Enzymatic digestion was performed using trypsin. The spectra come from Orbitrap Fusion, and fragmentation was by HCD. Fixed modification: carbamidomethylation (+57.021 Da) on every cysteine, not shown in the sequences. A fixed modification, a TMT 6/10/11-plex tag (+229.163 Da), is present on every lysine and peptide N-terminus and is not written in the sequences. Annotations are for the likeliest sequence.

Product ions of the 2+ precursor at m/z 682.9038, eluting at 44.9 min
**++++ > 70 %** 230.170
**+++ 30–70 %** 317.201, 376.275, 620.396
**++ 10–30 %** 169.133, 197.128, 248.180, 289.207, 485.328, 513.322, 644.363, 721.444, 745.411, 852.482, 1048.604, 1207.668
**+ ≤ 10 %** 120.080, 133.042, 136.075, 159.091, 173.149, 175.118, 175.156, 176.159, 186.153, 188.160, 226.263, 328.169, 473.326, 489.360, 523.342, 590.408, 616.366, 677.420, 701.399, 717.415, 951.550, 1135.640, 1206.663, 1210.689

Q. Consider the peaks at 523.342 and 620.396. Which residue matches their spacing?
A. The distance between the peaks is 97.054, which fits the residue mass of proline (P), 97.053.

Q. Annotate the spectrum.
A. 230.170 cleaved tag, 620.396 y3+, 317.201 b1+, 376.275 y1+, 289.207 a1+, 1048.604 y7+, 721.444 y4+, 644.363 b4+, 745.411 b5+, 513.322 b3+, 852.482 y5+, 169.133 PV-CO internal, 197.128 PV internal, 485.328 a3+, 120.080 imm F, 717.415 a5+, 616.366 a4+, 523.342 y2+, 951.550 y6+, 328.169 PVM internal

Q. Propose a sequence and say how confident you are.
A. SPVMTPFK
Assignment confidence: 0.99

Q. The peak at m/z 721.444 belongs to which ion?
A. That's y4+ at m/z 721.444, in other words the last 4 residues (TPFK), charge 1+.

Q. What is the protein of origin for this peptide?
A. Isoform 3 of LIM and calponin homology domains-containing protein 1 (LIMCH1, Q9UPQ0-3), residues 1141 to 1148 (shared; other genes: 1).

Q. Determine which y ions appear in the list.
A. y1, y2, y3, y4, y5, y6 and y7.